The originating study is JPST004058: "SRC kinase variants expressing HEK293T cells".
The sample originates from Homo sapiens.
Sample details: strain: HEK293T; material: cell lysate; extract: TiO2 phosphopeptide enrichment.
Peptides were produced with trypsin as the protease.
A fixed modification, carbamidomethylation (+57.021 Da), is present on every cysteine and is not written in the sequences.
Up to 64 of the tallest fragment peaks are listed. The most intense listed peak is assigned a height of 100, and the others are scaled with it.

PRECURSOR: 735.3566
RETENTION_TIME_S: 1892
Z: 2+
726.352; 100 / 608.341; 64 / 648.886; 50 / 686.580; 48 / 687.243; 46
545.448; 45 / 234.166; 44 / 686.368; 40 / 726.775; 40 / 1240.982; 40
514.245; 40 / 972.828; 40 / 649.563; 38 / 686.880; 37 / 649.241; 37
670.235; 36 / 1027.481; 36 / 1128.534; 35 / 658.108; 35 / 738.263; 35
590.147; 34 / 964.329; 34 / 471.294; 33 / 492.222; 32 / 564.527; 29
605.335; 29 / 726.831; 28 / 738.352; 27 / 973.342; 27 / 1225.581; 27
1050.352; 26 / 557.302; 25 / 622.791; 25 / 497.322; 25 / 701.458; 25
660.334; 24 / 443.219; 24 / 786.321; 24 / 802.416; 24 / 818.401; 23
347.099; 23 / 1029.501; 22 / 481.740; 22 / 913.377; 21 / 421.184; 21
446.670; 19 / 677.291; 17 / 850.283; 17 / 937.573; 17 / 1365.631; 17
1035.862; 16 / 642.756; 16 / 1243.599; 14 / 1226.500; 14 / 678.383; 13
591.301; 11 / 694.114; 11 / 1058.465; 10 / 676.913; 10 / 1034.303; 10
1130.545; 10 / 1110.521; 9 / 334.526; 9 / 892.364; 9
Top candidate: NINTFVET(+79.97)PVQK
Confidence: 90%
Modified residues: phosphorylation on T8; Elemental formula: C62H101N16O23P; Calculated monoisotopic mass: 1468.6963 Da; Mass error: +1.6 ppm; Intensity explained: 21%; Cleavages seen: 4 of 11; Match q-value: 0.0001; Source protein: Proliferation marker protein Ki-67 (MKI67, P46013); Location: 2399-2410; Organism: Homo sapiens; Neutral mass: 1468.699 Da
Peak assignments: {"parent-H2O 2+": 726.352, "parent-H3PO4 2+": 686.368, "y8 2+": 514.245, "y8": 1027.481, "y9": 1128.534, "y4": 471.294, "parent-NH3 2+": 726.831, "b4": 443.219, "b7": 818.401, "y9-H2O": 1110.521}